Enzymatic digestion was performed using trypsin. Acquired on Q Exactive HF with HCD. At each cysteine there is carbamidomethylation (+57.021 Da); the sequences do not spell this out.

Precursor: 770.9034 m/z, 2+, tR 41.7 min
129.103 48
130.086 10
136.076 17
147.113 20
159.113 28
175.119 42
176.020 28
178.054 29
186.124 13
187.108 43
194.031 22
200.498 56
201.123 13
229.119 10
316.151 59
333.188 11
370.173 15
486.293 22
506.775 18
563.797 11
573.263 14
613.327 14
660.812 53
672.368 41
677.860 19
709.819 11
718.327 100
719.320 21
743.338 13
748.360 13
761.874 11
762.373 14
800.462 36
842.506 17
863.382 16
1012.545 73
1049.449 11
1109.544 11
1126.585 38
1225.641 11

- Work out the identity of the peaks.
  y1 +R = 175.119; y3 +AS = 333.188; y6 +PLE = 672.368; y7 +K = 800.462; y9 +PD = 1012.545; y9++ = 506.775; y10 +N = 1126.585; y10++ = 563.797; y11++ +V = 613.327; b2 +SV = 187.108; b3 +E = 316.151; a2 = 159.113; internal VE-CO = 201.123; internal VE = 229.119

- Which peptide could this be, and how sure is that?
  SVEVNPDKPLEASR, 99%

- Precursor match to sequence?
  m/z calculated: 770.9019. Resulting error: +1.9 ppm.

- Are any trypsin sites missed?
  Zero missed sites.

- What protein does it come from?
  Methenyltetrahydrofolate synthase domain-containing protein (GEV33_013974, A0A8J6H7K5), residues 229 to 242.

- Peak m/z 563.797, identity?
  Peak m/z 563.797 -> y10++: the last 10 residues (NPDKPLEASR), charge 2+.